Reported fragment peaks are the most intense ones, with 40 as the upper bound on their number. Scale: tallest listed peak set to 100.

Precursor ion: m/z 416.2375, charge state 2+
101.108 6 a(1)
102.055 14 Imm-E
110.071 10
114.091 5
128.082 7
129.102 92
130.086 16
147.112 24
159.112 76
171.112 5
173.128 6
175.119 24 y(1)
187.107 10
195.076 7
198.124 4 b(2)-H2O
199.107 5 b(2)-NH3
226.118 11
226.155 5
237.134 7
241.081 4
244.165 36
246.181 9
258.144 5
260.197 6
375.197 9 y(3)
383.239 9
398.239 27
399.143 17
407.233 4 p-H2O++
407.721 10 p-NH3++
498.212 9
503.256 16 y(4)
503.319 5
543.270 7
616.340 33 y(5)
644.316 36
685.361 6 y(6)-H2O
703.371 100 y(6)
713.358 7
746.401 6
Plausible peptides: {"KSLQAER": "99%"}
Modified residues: none
Formula: C34H62N12O12
Calculated mass: 830.4610 Da
Intensity explained: 33%
Bonds covered: 5 of 6
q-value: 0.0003
Organism: Homo sapiens

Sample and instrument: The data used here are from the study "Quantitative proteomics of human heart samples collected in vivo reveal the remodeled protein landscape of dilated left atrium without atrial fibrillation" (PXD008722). The sample was obtained from Homo sapiens. Experimental condition: material: right atrium biopsy; clinical group: mitral valve regurgitation; fraction: 3. The proteins were cleaved with trypsin. Instrument used: Q Exactive. Fragmentation used: HCD.